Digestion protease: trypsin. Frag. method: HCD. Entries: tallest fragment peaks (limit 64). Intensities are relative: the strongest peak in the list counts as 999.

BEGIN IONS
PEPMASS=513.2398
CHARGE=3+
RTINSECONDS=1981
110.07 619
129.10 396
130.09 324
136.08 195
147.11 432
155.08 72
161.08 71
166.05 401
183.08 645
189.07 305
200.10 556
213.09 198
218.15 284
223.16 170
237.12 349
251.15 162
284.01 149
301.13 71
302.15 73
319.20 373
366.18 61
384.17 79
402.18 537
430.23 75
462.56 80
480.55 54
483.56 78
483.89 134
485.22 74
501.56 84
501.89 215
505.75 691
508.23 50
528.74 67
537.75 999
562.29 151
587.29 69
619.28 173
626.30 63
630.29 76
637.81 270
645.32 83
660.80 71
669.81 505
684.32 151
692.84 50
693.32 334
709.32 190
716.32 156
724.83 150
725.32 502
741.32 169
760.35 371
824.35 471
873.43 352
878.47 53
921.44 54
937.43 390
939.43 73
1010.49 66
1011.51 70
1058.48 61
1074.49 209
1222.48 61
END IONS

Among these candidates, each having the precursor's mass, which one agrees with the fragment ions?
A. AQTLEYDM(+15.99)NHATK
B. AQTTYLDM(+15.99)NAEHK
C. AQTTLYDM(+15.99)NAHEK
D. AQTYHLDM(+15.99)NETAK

D. Totals of matched b and y ions: 5 for A, 4 for B, 4 for C and 12 for D.

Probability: 99%
Peak labels: 110.07 imm H | 129.10 y1-H2O | 130.09 y1-NH3 | 136.08 imm Y | 147.11 y1 | 183.08 b2-NH3 | 200.10 b2 | 218.15 y2 | 223.16 internal HL-CO | 251.15 internal HL | 301.13 internal YH | 319.20 y3 | 366.18 internal HLD | 384.17 internal TYH-H2O | 402.18 internal TYH | 430.23 y4-H2O | 505.75 y9-CH4SO^2 | 528.74 y9-H2O^2 | 537.75 y9^2 | 562.29 y5 | 619.28 y10^2 | 637.81 y11-CH4SO^2 | 645.32 y6-CH4SO | 660.80 y11-H2O^2 | 669.81 y11^2 | 709.32 y6 | 724.83 y12-H2O^2 | 725.32 y12-NH3^2 | 760.35 y7-CH4SO | 824.35 y7 | 873.43 y8-CH4SO | 937.43 y8 | 1074.49 y9